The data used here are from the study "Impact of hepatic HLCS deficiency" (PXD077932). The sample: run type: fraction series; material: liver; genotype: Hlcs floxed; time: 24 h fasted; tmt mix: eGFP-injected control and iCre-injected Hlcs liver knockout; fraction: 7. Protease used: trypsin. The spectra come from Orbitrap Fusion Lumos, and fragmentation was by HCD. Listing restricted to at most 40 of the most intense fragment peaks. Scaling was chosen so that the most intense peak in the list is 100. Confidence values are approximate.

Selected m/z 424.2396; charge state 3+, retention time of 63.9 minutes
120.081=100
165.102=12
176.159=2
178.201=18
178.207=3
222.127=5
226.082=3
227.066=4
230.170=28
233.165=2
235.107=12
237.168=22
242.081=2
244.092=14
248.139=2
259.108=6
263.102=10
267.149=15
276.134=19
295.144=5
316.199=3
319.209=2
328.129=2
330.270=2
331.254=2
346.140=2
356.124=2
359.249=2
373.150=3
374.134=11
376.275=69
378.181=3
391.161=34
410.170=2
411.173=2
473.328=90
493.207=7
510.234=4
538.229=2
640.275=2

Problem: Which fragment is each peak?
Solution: imm F (120.081), whole tag (230.170), int. DF-28 (235.107), y2(2+) (237.168), int. QD (244.092), a2 (248.139), b2-17 (259.108), int. DF (263.102), int. FF-28 (267.149), b2 (276.134), int. FF (295.144), y1-17 (359.249), b3-18 (373.150), b3-17 (374.134), y1 (376.275), b3 (391.161), int. DFF (410.170), y2 (473.328), a4 (510.234), b4 (538.229)

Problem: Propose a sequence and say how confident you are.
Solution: FQDFFIPK[TMT6plex]
Conf.: secure

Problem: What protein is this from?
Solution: Cytochrome P450 2D26 (Cyp2d26, Q8CIM7), residues 387 to 394.

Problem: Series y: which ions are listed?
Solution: y1 and y2.

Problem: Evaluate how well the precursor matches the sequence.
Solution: Taking 424.2393 as the calculated m/z, the error equals +0.7 ppm.